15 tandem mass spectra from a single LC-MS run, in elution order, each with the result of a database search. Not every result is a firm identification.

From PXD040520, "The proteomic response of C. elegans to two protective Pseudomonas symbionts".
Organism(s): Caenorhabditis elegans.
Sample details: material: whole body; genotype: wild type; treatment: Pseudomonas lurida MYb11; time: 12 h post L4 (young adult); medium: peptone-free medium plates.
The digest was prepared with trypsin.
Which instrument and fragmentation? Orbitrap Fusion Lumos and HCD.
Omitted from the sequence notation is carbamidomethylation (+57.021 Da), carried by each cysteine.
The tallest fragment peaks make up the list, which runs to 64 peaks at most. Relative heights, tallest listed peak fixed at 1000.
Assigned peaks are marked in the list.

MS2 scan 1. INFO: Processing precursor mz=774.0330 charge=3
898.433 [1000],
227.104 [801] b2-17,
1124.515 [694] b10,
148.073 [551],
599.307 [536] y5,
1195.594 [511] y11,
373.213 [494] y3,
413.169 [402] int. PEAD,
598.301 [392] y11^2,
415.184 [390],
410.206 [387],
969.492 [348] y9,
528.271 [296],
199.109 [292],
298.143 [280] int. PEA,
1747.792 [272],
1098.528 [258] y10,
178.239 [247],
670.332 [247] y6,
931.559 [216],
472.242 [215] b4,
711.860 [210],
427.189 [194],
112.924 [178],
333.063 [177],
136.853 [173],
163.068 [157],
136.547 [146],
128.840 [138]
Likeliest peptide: KDVEPEAEPEPEADIAPEPEK selected as M+1 (0.90)

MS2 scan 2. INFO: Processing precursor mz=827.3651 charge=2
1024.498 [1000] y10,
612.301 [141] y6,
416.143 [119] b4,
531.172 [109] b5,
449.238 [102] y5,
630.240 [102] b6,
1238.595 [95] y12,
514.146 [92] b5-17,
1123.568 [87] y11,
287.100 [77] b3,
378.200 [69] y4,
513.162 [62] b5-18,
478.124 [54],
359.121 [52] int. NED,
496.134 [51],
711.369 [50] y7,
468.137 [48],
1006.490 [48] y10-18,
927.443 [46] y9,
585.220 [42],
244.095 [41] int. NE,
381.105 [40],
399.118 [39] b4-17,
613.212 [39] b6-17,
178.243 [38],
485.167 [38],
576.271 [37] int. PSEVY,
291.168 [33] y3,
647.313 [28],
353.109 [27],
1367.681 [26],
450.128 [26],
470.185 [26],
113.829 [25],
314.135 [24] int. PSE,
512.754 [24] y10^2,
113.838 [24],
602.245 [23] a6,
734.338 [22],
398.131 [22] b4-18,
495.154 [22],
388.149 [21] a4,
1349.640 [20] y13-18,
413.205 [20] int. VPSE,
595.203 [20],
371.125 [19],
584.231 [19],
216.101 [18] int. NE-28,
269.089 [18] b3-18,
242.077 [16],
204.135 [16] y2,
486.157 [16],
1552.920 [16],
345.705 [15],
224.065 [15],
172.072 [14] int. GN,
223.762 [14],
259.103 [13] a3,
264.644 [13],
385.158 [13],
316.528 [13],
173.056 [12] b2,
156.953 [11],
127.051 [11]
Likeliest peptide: N(deam)GNEDVPSEVYASSGK (0.70) or NGN(deam)EDVPSEVYASSGK (0.25)
The peaks do not settle the modification site.

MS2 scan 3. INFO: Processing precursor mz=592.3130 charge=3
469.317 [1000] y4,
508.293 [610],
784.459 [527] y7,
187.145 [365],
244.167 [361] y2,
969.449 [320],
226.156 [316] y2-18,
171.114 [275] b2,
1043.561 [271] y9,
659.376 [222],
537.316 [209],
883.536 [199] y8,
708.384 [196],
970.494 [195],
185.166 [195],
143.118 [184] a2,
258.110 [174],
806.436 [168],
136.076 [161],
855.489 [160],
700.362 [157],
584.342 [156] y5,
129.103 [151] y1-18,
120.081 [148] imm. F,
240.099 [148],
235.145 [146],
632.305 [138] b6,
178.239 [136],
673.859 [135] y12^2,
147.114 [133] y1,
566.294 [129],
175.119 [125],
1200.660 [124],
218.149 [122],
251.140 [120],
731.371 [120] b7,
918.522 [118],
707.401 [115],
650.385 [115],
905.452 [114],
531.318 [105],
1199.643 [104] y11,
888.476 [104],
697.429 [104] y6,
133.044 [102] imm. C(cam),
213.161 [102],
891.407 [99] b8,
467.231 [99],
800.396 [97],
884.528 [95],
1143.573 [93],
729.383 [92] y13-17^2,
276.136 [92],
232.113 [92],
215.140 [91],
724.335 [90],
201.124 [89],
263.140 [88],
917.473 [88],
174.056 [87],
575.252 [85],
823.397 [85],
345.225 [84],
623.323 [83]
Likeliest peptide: VAEQFGVCVSLDPKPK selected as M+1 (0.99)

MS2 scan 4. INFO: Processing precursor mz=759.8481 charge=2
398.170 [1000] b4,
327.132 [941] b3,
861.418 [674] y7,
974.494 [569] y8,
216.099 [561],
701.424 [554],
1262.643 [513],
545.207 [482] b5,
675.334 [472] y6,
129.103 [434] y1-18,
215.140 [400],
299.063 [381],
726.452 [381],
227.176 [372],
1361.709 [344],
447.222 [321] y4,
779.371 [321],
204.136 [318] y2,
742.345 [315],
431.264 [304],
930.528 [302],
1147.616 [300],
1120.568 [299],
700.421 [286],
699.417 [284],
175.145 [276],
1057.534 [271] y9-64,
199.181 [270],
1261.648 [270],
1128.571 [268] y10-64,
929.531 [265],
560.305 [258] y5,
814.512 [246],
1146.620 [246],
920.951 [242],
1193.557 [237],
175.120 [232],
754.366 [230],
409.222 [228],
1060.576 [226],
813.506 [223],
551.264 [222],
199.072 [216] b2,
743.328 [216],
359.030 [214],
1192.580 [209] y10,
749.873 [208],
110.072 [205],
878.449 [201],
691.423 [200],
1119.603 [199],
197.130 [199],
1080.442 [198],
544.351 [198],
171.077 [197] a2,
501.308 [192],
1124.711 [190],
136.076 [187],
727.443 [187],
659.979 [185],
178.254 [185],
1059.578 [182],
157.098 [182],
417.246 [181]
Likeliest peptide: (+26)-DGQAM(ox)LWDLNEGK (0.90)

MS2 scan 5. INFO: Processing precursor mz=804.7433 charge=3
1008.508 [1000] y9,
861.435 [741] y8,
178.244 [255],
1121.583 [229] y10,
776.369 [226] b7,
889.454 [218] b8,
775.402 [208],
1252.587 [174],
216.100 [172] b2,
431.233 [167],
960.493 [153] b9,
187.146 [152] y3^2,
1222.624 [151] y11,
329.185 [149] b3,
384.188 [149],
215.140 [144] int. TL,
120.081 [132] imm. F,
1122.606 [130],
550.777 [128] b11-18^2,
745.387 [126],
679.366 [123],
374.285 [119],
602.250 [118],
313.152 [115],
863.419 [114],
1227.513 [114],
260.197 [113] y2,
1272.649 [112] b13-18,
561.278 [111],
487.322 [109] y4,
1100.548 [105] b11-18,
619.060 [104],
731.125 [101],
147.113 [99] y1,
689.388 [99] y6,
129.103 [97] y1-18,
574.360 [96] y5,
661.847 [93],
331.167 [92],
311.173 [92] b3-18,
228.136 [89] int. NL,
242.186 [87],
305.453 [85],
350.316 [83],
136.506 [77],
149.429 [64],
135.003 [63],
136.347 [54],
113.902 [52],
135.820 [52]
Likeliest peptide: NTLKDM(ox)GIATGATIFGDDSNLIK selected as M+1 (0.99)

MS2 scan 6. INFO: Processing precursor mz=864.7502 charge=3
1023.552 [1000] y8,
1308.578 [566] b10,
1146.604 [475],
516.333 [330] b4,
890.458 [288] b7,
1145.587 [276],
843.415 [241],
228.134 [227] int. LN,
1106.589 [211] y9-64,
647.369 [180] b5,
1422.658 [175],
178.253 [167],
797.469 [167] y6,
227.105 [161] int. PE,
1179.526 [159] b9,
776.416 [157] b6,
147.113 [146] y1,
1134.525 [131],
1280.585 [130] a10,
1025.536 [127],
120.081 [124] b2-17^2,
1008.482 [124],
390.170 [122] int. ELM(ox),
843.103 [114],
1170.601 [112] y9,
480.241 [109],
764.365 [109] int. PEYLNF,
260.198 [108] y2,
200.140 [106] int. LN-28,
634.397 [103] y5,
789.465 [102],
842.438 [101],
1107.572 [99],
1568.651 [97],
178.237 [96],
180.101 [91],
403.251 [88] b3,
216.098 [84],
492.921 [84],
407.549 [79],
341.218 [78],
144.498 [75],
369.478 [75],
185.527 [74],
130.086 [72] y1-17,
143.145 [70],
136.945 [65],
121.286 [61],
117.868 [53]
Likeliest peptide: RVFIMENCEELM(ox)PEYLNFIK selected as M+1 (0.99)

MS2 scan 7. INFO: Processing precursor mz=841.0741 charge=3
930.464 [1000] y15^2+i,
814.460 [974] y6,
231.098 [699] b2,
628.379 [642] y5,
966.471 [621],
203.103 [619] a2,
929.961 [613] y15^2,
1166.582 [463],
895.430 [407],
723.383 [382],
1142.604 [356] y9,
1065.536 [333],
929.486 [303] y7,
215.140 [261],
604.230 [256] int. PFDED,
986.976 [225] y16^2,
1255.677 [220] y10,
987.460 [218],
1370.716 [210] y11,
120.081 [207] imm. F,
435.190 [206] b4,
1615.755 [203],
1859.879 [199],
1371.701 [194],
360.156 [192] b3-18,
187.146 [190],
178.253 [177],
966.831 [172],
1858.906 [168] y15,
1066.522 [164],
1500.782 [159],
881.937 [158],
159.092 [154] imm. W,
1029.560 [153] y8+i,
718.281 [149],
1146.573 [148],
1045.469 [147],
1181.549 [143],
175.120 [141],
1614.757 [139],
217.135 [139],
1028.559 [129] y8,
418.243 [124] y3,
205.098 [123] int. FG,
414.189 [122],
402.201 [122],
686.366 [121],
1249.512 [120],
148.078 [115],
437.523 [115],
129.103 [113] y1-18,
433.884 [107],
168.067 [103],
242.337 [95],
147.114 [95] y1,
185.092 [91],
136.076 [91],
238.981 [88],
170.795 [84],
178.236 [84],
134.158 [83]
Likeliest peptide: TEFGINPFDEDINVDWPIRDK selected as M+1 (0.99)

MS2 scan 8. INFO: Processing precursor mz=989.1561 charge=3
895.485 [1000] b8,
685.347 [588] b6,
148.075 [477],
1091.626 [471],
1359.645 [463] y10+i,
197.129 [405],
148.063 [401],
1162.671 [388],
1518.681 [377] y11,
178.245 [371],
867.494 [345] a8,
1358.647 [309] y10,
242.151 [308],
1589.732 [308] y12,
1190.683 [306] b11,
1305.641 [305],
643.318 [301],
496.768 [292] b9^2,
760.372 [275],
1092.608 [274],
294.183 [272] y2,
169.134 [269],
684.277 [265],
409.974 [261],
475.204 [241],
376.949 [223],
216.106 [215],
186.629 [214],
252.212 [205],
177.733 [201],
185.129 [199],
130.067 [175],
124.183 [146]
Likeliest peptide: RSPLACPLPVVGQACPEENVFWYFK selected as M+1 (0.90)

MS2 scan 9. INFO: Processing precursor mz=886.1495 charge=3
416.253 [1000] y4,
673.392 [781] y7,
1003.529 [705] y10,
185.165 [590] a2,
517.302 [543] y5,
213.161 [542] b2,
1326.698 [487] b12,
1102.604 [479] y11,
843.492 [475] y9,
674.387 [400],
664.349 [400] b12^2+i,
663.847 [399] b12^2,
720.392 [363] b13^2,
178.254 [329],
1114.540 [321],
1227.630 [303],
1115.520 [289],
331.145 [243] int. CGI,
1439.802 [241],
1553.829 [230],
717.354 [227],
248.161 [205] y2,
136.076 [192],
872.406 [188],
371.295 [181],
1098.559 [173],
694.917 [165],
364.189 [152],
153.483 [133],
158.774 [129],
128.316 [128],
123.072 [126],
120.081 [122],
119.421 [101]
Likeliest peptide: VILEN(deam)GKELDVDLLVCGIGVTPATK selected as M+2 (0.90)

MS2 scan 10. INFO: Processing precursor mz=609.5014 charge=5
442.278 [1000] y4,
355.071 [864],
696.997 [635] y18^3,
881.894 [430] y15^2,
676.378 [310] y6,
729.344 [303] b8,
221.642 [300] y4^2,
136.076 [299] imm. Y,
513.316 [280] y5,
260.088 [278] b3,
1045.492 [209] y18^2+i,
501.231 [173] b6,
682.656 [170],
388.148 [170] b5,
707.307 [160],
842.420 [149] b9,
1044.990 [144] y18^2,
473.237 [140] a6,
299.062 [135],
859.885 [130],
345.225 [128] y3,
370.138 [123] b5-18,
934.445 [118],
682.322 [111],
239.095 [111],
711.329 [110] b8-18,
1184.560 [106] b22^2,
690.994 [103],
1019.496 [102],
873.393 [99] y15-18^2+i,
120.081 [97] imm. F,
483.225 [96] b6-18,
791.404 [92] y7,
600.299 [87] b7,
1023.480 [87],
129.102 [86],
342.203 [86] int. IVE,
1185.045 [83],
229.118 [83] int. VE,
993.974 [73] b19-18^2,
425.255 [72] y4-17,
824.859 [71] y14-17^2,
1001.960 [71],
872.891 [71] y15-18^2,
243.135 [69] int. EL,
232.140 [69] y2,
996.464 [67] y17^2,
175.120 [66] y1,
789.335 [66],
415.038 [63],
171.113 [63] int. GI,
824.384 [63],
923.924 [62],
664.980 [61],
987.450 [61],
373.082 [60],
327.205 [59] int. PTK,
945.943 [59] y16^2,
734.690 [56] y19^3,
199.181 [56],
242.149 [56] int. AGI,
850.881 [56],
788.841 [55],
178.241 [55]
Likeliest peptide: SGDAGIVELIPTKPLCVESFTDYAPLGR with a calcium ion in place of two protons (+37.947 Da); the site is not settled (0.90)

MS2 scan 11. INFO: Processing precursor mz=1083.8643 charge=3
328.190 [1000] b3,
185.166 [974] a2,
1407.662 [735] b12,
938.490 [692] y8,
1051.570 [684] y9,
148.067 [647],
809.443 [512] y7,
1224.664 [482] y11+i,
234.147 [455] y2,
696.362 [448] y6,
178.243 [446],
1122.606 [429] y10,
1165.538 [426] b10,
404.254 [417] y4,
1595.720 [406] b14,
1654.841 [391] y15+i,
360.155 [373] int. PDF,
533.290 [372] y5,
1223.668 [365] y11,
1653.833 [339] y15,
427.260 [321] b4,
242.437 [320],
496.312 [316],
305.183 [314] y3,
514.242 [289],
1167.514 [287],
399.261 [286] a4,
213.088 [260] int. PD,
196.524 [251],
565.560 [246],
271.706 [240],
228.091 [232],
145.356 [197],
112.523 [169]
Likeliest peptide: VIDVVDEEEHIESTPDFATAIELYEVASK selected as M+1 (0.99)

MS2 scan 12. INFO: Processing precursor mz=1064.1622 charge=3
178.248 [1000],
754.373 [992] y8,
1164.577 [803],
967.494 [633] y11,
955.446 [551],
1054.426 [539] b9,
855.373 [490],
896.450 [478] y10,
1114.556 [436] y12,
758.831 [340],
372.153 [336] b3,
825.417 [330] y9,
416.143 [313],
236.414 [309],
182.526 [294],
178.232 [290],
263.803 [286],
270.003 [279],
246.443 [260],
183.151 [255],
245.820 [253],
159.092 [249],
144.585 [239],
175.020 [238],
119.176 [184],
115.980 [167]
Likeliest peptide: NEQAM(ox)YGPFFGSLGVTSAMAFAAAGSAYGTAK selected as M+1 (0.30) or NEQAMYGPFFGSLGVTSAM(ox)AFAAAGSAYGTAK selected as M+1 (0.25) or something unlisted (0.45)
The peaks do not settle the modification site.

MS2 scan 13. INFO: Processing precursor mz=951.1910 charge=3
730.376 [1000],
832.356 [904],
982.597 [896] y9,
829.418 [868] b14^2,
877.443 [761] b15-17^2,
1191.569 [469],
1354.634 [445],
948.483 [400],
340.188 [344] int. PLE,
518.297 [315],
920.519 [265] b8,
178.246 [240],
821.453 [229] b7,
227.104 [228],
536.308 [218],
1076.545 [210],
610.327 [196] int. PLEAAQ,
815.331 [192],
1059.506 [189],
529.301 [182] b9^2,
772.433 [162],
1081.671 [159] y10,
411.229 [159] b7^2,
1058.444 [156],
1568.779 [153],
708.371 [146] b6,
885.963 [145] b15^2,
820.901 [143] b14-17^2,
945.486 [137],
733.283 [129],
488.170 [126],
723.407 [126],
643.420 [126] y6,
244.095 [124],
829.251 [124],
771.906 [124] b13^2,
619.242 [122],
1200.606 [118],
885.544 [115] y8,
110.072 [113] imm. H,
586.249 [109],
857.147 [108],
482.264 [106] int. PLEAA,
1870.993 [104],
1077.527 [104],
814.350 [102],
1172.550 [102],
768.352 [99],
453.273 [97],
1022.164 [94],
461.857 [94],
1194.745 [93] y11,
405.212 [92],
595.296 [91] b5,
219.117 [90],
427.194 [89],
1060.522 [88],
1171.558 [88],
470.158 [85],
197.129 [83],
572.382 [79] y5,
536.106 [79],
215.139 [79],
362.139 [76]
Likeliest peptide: N(deam)TIQHILVHIENEDIVPLEAAQLLK (0.75) or NTIQ(deam)HILVHIENEDIVPLEAAQLLK (0.10) or something unlisted (0.15)
The peaks do not settle the modification site.

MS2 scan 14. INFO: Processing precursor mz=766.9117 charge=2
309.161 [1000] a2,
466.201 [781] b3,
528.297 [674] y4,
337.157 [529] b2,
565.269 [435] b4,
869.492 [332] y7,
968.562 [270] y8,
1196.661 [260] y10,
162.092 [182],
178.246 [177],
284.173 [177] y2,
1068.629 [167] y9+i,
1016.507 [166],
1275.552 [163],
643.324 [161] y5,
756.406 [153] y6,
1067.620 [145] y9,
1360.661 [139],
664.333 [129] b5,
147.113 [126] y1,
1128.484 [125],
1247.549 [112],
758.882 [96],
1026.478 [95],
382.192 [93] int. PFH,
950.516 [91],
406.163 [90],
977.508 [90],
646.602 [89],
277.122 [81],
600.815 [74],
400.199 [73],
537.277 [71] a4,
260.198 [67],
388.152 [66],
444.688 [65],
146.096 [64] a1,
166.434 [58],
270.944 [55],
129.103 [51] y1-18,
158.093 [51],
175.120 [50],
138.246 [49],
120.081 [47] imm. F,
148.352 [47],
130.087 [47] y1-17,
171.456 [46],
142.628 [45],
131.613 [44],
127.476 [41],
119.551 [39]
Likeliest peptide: (+26)-FYEVVLIDPFHK (0.90)

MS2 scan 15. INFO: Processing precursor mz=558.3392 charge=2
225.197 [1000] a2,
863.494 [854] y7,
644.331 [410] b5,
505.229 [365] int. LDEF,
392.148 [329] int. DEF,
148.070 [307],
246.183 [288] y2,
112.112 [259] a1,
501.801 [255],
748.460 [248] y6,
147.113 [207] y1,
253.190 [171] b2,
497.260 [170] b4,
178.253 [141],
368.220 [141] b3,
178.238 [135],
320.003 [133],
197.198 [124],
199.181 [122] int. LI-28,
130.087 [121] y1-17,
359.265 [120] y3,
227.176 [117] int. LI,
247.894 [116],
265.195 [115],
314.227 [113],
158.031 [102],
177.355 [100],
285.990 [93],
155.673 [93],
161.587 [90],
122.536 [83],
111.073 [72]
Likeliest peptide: (+26)-LLDEFLIVK (0.90)